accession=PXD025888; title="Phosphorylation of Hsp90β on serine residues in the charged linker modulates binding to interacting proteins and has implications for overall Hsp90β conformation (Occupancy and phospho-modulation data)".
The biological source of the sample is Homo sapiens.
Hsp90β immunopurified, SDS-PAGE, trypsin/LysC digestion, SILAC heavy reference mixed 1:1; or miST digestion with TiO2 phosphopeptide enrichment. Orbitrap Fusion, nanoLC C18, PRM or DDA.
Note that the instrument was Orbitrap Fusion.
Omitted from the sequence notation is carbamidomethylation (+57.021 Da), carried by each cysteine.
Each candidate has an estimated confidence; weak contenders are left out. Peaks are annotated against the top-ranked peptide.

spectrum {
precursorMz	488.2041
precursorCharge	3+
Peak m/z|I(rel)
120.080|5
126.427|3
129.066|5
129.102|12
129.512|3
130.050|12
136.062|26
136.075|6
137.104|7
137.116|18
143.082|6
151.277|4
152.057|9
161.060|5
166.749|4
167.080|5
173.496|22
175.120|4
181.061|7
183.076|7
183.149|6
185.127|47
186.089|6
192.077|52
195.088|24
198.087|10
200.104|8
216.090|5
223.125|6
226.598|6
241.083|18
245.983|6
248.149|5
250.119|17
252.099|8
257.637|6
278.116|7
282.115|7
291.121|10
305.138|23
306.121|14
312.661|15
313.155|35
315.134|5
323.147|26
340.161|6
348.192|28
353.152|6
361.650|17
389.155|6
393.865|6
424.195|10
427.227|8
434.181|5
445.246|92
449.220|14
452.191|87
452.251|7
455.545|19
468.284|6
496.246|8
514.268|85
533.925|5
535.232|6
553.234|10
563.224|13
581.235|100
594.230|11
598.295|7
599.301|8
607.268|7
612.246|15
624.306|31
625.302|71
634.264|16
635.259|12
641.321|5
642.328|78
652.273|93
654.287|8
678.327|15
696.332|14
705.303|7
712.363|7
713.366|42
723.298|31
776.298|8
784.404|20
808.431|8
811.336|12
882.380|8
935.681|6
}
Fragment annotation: [(136.075, "imm(Y)"), (143.082, "int AA"), (185.127, "y1"), (186.089, "int GQ"), (195.088, "b2"), (200.104, "int AQ"), (223.125, "y3^2"), (226.598, "b4^2"), (257.637, "y4-H3PO4^2"), (282.115, "b5-H2O^2"), (291.121, "b5^2"), (305.138, "b3-H2O"), (306.121, "b3-NH3"), (315.134, "int GQE"), (323.147, "b3"), (348.192, "y2"), (353.152, "b7-H2O^2"), (361.650, "y5-H2O^2"), (424.195, "a4"), (434.181, "b4-H2O"), (445.246, "y3"), (452.191, "b4"), (455.545, "precursor-H3PO4^3"), (514.268, "y4-H3PO4"), (553.234, "a5"), (563.224, "b5-H2O"), (581.235, "b5"), (594.230, "y4-H2O"), (612.246, "y4"), (634.264, "b6-H2O"), (635.259, "b6-H2O 13C"), (642.328, "y5-H3PO4"), (652.273, "b6"), (705.303, "b7-H2O"), (713.366, "y6-H3PO4"), (723.298, "b7"), (784.404, "y7-H3PO4"), (811.336, "y6"), (882.380, "y7")]
Assignment: HGQEEAAQS[Phospho]PYR[Label:13C(6)15N(4)]
Match confidence: firm
Mods: phosphorylation on S9 and a heavy SILAC label on R12 | Theoretical neutral mass: 1461.5913 Da | Precursor mass error: -0.6 ppm | From protein: F-box only protein 6 (FBXO6, Q9NRD1) | Position in protein: 276-287 | Residues the ladder does not order: H1-G2